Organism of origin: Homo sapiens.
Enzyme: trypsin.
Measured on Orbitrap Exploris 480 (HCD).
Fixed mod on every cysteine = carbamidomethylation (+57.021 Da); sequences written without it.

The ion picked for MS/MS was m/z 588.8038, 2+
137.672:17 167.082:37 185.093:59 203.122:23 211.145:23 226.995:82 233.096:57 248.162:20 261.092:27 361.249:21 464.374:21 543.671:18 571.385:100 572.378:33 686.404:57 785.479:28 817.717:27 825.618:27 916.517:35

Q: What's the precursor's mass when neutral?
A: (m/z − 1.00728) × 2 = 1175.593 Da.

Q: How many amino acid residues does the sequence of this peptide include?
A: The peptide is 10 residues long.

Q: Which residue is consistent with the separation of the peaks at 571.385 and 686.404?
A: Measured gap 115.019 versus residue mass 115.027: a match to aspartate (D).

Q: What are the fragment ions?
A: y5 571.385 | a2 233.096 | y6 686.404 | y8 916.517 | y7 785.479 | b2 261.092 | int PL 211.145 | y3 361.249 | y2 248.162

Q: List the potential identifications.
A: EMMVDPLLTK
Conf.: 0.99

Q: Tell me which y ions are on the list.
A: y2, y3, y5, y6, y7 and y8.

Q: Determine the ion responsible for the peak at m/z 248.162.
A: m/z 248.162 is due to y2, that is, the last 2 residues (TK), charge 1+.